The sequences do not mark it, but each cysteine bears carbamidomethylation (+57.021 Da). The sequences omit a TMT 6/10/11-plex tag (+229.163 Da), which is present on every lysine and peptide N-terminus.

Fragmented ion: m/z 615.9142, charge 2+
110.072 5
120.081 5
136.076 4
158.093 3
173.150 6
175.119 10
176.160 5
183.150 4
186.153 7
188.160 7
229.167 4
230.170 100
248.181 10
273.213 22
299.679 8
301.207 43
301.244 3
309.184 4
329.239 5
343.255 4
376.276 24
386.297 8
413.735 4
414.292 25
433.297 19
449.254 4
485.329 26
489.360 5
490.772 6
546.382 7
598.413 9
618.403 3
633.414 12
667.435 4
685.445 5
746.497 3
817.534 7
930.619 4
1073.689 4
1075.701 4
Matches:
1) AIALSLGK - 99%
Molecular formula: C51[13C]8H105N11[15N]2O14 | Monoisotopic mass: 1229.8113 Da | Mass error: +2.1 ppm | Bond coverage: 7 of 7 | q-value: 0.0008
Peak assignments: intact tag = 230.17 | a1 = 273.21 | b1 = 301.21 | y1 = 376.28 | a2 = 386.30 | b2 = 414.29 | y2 = 433.30 | b3 = 485.33 | y3 = 546.38 | b4 = 598.41 | y4 = 633.41 | b5-H2O = 667.44 | b5 = 685.45 | y5 = 746.50 | y6 = 817.53 | y7 = 930.62

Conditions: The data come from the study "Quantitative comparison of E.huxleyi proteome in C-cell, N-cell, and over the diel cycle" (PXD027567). Material from Emiliania huxleyi was analysed. The proteins underwent trypsin digestion. Spectra were acquired by HCD fragmentation; the instrument was Q Exactive HF.